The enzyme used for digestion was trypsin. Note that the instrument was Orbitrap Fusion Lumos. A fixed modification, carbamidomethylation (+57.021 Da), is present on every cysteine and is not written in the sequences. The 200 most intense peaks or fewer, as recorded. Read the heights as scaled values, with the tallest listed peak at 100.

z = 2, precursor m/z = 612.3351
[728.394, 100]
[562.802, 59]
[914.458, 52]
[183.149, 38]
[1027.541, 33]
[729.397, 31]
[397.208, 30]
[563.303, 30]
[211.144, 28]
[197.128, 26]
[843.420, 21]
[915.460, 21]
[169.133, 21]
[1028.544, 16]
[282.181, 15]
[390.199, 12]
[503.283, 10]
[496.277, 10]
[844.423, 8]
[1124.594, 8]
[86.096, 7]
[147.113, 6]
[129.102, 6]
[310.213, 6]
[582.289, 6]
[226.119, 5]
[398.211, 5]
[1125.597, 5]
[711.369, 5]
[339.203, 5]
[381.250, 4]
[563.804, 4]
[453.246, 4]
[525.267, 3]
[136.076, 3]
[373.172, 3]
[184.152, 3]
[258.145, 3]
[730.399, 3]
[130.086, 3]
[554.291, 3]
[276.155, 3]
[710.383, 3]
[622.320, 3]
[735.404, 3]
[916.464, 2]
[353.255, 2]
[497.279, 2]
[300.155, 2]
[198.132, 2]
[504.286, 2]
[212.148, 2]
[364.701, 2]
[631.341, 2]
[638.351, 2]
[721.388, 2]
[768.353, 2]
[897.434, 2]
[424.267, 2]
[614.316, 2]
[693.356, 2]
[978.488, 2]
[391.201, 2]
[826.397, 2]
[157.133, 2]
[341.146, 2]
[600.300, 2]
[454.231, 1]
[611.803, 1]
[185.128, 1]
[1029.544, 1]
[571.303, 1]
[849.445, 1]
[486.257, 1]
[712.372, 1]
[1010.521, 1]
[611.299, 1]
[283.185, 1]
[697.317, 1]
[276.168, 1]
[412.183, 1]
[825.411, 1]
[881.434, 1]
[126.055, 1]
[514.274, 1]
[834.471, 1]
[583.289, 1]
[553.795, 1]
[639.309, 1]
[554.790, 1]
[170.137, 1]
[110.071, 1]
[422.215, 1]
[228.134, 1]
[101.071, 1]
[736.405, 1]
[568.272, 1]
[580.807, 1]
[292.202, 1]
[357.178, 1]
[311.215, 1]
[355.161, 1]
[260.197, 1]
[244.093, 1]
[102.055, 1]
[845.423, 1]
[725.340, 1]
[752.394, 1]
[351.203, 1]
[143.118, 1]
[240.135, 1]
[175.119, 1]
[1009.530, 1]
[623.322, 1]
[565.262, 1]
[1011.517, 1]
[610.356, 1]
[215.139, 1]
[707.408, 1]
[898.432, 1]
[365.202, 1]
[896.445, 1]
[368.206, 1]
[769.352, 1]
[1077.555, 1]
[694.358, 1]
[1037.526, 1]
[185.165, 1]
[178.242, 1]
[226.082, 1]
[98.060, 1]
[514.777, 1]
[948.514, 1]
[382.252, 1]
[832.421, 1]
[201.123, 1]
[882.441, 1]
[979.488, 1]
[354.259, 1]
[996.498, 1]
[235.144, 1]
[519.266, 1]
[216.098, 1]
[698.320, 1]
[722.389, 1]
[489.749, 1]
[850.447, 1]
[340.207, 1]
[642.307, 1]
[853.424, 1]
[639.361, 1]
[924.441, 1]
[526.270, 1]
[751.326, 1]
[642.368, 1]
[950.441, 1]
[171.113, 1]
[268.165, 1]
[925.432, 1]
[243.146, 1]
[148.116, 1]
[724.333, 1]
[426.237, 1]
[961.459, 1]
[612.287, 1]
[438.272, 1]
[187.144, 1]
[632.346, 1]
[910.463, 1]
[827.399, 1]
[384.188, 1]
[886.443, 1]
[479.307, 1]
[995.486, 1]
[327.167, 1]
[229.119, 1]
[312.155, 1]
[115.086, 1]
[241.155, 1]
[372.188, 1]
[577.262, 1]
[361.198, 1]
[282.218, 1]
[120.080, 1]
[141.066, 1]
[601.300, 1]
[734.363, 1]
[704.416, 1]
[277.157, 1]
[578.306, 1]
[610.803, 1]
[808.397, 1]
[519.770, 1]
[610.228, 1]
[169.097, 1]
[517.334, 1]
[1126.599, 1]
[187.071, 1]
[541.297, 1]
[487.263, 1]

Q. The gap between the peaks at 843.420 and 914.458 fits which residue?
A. The gap is 71.038, which matches alanine (A), residue mass 71.037.

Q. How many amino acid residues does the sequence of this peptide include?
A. A total of 11 residues.

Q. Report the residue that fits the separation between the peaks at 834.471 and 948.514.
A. The observed gap, 114.043, agrees with the residue mass of asparagine (N), 114.043.

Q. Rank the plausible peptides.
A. VPLADPQLNEK (very high)

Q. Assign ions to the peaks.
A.
728.394	y6
562.802	y10^2
914.458	y8
183.149	internal PL-CO
1027.541	y9
729.397	y6 M+1
397.208	internal PLAD
563.303	y10^2 M+1
211.144	internal PL
197.128	b2
843.420	y7
915.460	y8 M+1
169.133	a2
1028.544	y9 M+1
282.181	internal PLA
390.199	y3
503.283	y4
496.277	b5
844.423	y7 M+1
1124.594	y10
86.096	imm(L/I)
147.113	y1
129.102	y1-H2O
310.213	b3
582.289	internal PQLNE
226.119	internal PQ
398.211	internal PLAD M+1
1125.597	y10 M+1
711.369	y6-NH3
339.203	internal PQL
381.250	b4
563.804	y10^2 M+2
453.246	internal PQLN
373.172	y3-NH3
184.152	internal PL-CO M+1
258.145	y2-H2O
730.399	y6 M+2
130.086	y1-NH3
554.291	y10-NH3^2
276.155	y2
710.383	y6-H2O
622.320	internal PLADPQ
916.464	y8 M+2
353.255	a4
497.279	b5 M+1
300.155	internal LAD
198.132	b2 M+1
504.286	y4 M+1
212.148	internal PL M+1
364.701	y6^2
631.341	y5
721.388	b7
897.434	y8-NH3
614.316	y5-NH3
391.201	y3 M+1
826.397	y7-NH3
157.133	internal LA-CO
341.146	internal DPQ
454.231	internal DPQL
185.128	internal LA
1029.544	y9 M+2
486.257	y4-NH3
712.372	y6-NH3 M+1
1010.521	y9-NH3
283.185	internal PLA M+1
412.183	internal ADPQ
825.411	y7-H2O
514.274	y9^2
834.471	b8
583.289	internal PQLNE M+1
553.795	y10-H2O^2
554.790	y10-NH3^2 M+1
170.137	a2 M+1
422.215	y7^2
228.134	internal LN
101.071	imm(Q)
292.202	b3-H2O
357.178	internal LNE
311.215	b3 M+1
244.093	internal NE
102.055	imm(E)
845.423	y7 M+2
1009.530	y9-H2O
623.322	internal PLADPQ M+1
1011.517	y9-NH3 M+1
898.432	y8-NH3 M+1
365.202	y6^2 M+1
896.445	y8-H2O
1077.555	b10
226.082	internal NE-H2O
514.777	y9^2 M+1
948.514	b9
382.252	b4 M+1
354.259	a4 M+1
216.098	internal NE-CO
722.389	b7 M+1
340.207	internal PQL M+1
148.116	y1 M+1
632.346	y5 M+1
827.399	y7-NH3 M+1
372.188	y3-H2O
282.218	a3
277.157	y2 M+1
1126.599	y10 M+2
187.071	internal AD
487.263	y4-NH3 M+1

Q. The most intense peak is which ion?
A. At m/z 728.394 the ion is y6, which denotes the last 6 residues (PQLNEK), charge 1+.

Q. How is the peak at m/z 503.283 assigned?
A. The ion at m/z 503.283 is y4, corresponding to the last 4 residues (LNEK), charge 1+.

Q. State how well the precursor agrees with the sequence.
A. The deviation from the calculated m/z of 612.3352 is -0.1 ppm.